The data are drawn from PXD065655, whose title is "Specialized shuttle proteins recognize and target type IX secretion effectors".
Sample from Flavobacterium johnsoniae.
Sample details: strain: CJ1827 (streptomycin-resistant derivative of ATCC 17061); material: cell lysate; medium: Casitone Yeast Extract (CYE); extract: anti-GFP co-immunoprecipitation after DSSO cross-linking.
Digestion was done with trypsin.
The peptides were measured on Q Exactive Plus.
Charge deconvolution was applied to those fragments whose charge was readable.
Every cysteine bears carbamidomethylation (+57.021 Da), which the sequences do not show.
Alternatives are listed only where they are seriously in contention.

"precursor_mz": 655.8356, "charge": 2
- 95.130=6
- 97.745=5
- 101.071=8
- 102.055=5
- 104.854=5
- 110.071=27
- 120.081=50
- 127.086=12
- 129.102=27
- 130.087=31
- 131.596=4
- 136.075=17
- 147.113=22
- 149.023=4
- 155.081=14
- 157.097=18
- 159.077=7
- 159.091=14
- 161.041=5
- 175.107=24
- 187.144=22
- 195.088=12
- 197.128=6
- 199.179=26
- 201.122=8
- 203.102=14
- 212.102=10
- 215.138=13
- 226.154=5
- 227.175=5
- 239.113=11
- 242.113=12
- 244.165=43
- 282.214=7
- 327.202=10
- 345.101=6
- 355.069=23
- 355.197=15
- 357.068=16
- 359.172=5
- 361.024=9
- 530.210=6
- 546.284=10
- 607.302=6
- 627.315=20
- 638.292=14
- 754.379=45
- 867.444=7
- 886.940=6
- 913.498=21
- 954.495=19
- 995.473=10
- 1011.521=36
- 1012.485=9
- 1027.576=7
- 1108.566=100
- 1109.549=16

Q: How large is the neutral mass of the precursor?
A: Neutral mass = 2 × (m/z − 1.00728) = 1309.657 Da.

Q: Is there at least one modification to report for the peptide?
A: No modifications to list.

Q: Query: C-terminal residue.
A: It is lysine (K).

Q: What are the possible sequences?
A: TTPGSIFSFEPK
Chance of being right: 99%

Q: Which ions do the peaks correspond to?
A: 102.055 is immonium E, 120.081 is immonium F, 127.086 is PG-CO internal, 129.102 is y1-H2O, 130.087 is y1-NH3, 147.113 is y1, 155.081 is PG internal, 175.107 is a2, 201.122 is SI internal, 203.102 is b2, 226.154 is y2-H2O, 242.113 is PGS internal, 244.165 is y2, 355.197 is y3-H2O, 546.284 is y10-NH3++, 607.302 is y5, 754.379 is y6, 867.444 is y7, 954.495 is y8, 1011.521 is y9, 1108.566 is y10

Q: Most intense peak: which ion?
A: The ion y10 gives the peak at m/z 1108.566; it corresponds to the last 10 residues (PGSIFSFEPK), charge 1+.

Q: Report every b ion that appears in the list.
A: b2.